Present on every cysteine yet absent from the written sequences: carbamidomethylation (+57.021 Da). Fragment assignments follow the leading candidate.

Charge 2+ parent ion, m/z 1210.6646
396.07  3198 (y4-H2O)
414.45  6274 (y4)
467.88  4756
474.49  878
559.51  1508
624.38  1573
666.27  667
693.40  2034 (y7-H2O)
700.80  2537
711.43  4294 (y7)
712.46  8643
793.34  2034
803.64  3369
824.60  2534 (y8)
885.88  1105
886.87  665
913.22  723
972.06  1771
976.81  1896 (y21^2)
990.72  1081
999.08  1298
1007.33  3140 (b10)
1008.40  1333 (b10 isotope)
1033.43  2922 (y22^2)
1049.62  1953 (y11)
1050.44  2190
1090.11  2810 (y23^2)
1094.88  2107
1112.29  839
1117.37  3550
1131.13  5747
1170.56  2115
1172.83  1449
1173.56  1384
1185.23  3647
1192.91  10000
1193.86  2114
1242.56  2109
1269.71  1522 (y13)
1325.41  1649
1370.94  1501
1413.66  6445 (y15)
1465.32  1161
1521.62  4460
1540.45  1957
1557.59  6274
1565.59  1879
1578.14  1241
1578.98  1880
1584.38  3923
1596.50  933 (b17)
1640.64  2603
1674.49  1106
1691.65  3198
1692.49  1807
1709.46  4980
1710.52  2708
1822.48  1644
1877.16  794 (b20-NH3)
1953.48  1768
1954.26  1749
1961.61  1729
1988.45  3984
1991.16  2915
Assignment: QILLGPNTGLSGGM[Dioxidation]PGALPSLPGKI (prob. 40%)
Precursor neutral mass: 2419.315 Da

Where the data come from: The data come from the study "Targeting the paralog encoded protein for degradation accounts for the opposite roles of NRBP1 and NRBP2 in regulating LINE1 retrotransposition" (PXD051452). The sample was sourced from Homo sapiens. Proteins were subjected to digestion with trypsin. Low-resolution MS/MS; allow 0.5 m/z on fragment masses.